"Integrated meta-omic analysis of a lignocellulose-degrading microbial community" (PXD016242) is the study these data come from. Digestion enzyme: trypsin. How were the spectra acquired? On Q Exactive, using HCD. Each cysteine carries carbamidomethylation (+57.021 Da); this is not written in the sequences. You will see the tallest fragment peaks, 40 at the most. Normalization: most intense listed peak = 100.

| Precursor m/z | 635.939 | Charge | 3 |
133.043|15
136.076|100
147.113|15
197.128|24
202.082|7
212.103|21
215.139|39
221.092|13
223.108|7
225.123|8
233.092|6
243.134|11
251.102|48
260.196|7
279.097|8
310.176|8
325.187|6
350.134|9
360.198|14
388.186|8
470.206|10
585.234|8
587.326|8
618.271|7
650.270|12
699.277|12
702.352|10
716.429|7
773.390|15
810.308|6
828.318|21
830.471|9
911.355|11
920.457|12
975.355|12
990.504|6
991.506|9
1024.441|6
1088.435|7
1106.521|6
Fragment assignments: 147.11 [y1]; 310.18 [y2]; 470.21 [y3]; 585.23 [y4]; 699.28 [y5]; 828.32 [y6]; 975.36 [y7]; 1088.44 [y8]; 650.27 [y10++]; 243.13 [b2]; 810.31 [y6-H2O]; 911.36 [y7-CH4SO]; 1024.44 [y8-CH4SO]; 618.27 [y10-CH4SO++]; 225.12 [b2-H2O]; 388.19 [b3-H2O]; 215.14 [a2]; 202.08 [int SN]; 212.10 [int NP]; 223.11 [int YS-CO]; 233.09 [int YS-H2O]; 251.10 [int YS]; 325.19 [int PNL]; 133.04 [imm(C(cam))]; 136.08 [imm(Y)]
Proposed peptides:
1. ELYSNPNLM(ox)ENDCYK | 99%
Chemical formula: C80H120N20O30S2
Source protein: Glucose-6-phosphate isomerase (pgi, A3DBX9)
Position in protein: 238-252
Organism: Acetivibrio thermocellus
Stretches of unproven order: E1-L2, Y3-N5, P6-N7